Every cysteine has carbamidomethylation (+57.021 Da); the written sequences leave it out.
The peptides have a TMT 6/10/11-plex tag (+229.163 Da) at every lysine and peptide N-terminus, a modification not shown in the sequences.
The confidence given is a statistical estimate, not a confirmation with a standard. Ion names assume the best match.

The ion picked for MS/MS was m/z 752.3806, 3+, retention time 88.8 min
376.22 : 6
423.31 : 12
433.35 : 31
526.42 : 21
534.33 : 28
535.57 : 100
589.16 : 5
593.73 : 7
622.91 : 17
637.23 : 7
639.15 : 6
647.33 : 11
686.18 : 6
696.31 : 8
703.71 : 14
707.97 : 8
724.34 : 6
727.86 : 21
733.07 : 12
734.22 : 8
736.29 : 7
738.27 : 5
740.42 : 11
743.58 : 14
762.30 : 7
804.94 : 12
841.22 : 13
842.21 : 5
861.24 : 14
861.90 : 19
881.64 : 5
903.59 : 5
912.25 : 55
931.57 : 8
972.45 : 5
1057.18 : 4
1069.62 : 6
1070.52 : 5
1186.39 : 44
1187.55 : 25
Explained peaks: y1 +K (376.22) | y2 +G (433.35) | y3 +T (534.33) | y4 +L (647.33) | y5 +D (762.30) | y7 +PL (972.45) | y8 +P (1069.62) | y8(2+) (535.57) | y11(2+) +SEE (707.97) | b5 (841.22) | b7 +SE (1057.18) | b8 +E (1186.39) | b12(2+) (804.94) | b13(2+) +L (861.24) | b14(2+) +T (912.25) | y8-H2O(2+) (526.42) | b11-H2O(2+) (738.27) | b15-H2O(2+) (931.57) | b5+i (842.21) | y8+i (1070.52) | b8+i (1187.55)
Candidate peptides:
* TT(ph)PTMSEEPPLDLTGK 75%
* T(ph)TPTMSEEPPLDLTGK 10%
* TTPT(ph)MSEEPPLDLTGK 10%
Localization is not certain.
Neutral mass: 2254.120 Da

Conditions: Organism: Homo sapiens. The sample: strain: HEK293T; material: cells; extract: phosphopeptide enrichment (Fe-NTA); fraction: 5. Digestion of the proteins employed trypsin. Fragment spectra were generated by CID and measured on Orbitrap Fusion Lumos. MS2 resolution: low (0.5 m/z tolerance).